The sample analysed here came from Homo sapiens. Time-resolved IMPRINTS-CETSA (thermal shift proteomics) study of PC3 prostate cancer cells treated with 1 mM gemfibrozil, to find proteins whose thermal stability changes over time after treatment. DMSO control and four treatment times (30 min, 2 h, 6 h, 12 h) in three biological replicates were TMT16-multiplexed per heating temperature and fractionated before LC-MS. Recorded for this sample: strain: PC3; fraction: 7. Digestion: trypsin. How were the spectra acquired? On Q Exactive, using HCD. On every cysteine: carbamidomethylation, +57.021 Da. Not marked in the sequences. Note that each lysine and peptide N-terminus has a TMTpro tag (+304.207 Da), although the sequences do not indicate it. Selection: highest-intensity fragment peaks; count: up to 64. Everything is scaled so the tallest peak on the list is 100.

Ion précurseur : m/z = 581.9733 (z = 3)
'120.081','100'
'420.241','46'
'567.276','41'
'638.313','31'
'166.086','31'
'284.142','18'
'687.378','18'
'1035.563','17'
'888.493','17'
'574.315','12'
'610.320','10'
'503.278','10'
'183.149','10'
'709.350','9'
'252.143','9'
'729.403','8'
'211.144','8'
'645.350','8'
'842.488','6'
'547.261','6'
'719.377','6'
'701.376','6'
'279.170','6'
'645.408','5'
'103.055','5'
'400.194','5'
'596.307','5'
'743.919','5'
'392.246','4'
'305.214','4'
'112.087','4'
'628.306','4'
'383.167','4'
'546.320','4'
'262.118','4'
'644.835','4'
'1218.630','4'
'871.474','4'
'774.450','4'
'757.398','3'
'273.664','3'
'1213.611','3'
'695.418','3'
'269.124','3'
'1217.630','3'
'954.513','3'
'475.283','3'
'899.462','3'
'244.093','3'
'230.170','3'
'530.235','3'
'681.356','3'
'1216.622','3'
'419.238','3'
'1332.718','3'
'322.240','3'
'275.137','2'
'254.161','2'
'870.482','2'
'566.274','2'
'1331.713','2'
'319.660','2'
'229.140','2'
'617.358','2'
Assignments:
mz,ion
166.086,y1+ +F
279.170,y2+ +I
645.408,y5+ +RPI
774.450,y6+ +E
888.493,y7+ +N
1035.563,y8+ +F
420.241,b1+ +D
567.276,b2+ +M(ox)
638.313,b3+ +A
709.350,b4+ +A
628.306,b8++
870.482,y7-H2O+
871.474,y7-NH3+
503.278,b2-CH4SO+
574.315,b3-CH4SO+
645.350,b4-CH4SO+
392.246,a1+
610.320,a3+
681.356,a4+
183.149,internal-PI-CO
211.144,internal-PI
244.093,internal-NE
254.161,internal-RP
262.118,internal-FN
400.194,internal-NER
547.261,internal-FNER
112.087,Imm-R-NH3
120.081,Imm-F
305.214,tag ion
Sequence: DM(ox)AAFNERPIIF 99%
Formula: C73[13C]7H123N17[15N]2O22S
Precursor mass error: -0.3 ppm
Bonds covered: 10 of 11
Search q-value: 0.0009
Protein: NADP-dependent malic enzyme (ME1, P48163)
Cleavage: one end was not made by the enzyme